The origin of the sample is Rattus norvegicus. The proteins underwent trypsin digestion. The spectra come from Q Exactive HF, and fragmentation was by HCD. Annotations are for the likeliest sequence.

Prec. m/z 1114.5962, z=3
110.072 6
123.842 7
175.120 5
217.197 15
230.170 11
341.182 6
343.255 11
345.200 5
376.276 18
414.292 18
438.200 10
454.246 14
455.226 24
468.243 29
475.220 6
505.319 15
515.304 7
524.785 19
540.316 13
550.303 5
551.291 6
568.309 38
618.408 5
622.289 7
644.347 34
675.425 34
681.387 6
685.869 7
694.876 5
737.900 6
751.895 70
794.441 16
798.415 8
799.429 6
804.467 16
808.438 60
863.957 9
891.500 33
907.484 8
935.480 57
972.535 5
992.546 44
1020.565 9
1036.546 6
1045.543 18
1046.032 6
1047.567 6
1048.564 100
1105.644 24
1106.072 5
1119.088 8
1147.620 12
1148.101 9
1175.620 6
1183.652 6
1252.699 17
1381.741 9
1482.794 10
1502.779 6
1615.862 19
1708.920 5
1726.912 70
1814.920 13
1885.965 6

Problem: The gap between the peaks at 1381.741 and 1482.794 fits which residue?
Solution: That is a gap of 101.053, so it matches threonine (T) (residue mass 101.048).

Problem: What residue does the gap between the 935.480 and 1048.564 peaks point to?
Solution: Gap: 113.084 | Match: leucine or isoleucine (L/I) | Residue mass: 113.084

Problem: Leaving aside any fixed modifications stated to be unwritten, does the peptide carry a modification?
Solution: Yes - a TMT 6/10/11-plex tag on the N-terminus and a TMT 6/10/11-plex tag on K27.

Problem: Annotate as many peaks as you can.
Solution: 110.072 (H immonium) | 230.170 (cleaved tag) | 341.182 (internal-PGSV) | 345.200 (b(1)) | 376.276 (y(1)) | 455.226 (internal-PGSVN) | 468.243 (b(7)^2+) | 475.220 (internal-PFTE) | 505.319 (y(2)) | 515.304 (b(3)) | 524.785 (b(8)^2+) | 568.309 (internal-PGSVNI) | 618.408 (y(3)) | 622.289 (internal-PFTEF) | 644.347 (b(4)) | 675.425 (y(4)) | 685.869 (b(12)-H2O^2+) | 694.876 (b(12)^2+) | 751.895 (b(13)^2+) | 798.415 (b(6)) | 799.429 (b(14)-H2O^2+) | 804.467 (y(5)) | 808.438 (b(14)^2+) | 863.957 (y(13)^2+) | 891.500 (y(6)) | 907.484 (a(7)) | 935.480 (b(7)) | 992.546 (y(7)) | 1020.565 (a(8)) | 1036.546 (b(18)-H2O^2+) | 1045.543 (b(18)^2+) | 1048.564 (b(8)) | 1147.620 (y(19)^2+) | 1175.620 (b(20)^2+) | 1252.699 (y(9)) | 1381.741 (y(10)) | 1482.794 (y(11)) | 1502.779 (b(13)) | 1615.862 (b(14)) | 1726.912 (y(13))

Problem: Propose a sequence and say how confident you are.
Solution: (+229.16)-DGIEPGHIPGSVNIPFTEFLTSEGLEK(+229.16) [99%]

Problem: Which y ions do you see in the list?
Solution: y1, y2, y3, y4, y5, y6, y7, y9, y10, y11, y13 and y19.

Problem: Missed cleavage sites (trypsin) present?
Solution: No, none.